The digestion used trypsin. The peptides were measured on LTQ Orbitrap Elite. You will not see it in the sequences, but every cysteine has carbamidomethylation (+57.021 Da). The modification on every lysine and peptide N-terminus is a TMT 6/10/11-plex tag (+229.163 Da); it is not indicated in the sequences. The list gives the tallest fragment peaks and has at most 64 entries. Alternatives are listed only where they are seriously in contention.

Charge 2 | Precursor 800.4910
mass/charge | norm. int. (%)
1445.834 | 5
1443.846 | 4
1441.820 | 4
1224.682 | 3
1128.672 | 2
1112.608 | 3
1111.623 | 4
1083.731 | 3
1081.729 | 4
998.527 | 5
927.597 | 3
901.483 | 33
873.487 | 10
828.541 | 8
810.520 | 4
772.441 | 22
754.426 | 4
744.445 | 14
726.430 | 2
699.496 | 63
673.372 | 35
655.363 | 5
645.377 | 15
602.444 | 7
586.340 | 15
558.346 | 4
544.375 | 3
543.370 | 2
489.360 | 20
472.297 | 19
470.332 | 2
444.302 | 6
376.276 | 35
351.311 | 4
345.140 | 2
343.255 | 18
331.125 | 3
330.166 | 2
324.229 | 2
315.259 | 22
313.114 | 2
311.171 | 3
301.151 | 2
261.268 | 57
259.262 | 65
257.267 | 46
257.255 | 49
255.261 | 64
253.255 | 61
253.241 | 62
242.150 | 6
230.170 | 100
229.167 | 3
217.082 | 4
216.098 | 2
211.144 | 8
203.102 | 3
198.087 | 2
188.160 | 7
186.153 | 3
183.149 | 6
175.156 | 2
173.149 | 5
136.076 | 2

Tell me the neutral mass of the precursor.
Take the m/z, subtract 1.00728, multiply what remains by 2, and you get 1598.967 Da.

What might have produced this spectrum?
IENSVEPLLK (near certain, 99%)

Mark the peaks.
| m/z | ion |
|---|---|
| 376.28 | y1 |
| 489.36 | y2 |
| 602.44 | y3 |
| 699.50 | y4 |
| 828.54 | y5 |
| 343.26 | b1 |
| 472.30 | b2 |
| 586.34 | b3 |
| 673.37 | b4 |
| 772.44 | b5 |
| 901.48 | b6 |
| 998.53 | b7 |
| 1111.62 | b8 |
| 655.36 | b4-H2O |
| 754.43 | b5-H2O |
| 315.26 | a1 |
| 444.30 | a2 |
| 558.35 | a3 |
| 645.38 | a4 |
| 744.45 | a5 |
| 873.49 | a6 |
| 301.15 | int. NSV |
| 313.11 | int. ENS-H2O |
| 324.23 | int. PLL |
| 331.13 | int. ENS |
| 230.17 | whole tag |

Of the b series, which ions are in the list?
b1, b2, b3, b4, b5, b6, b7 and b8.

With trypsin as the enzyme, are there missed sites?
The peptide contains none.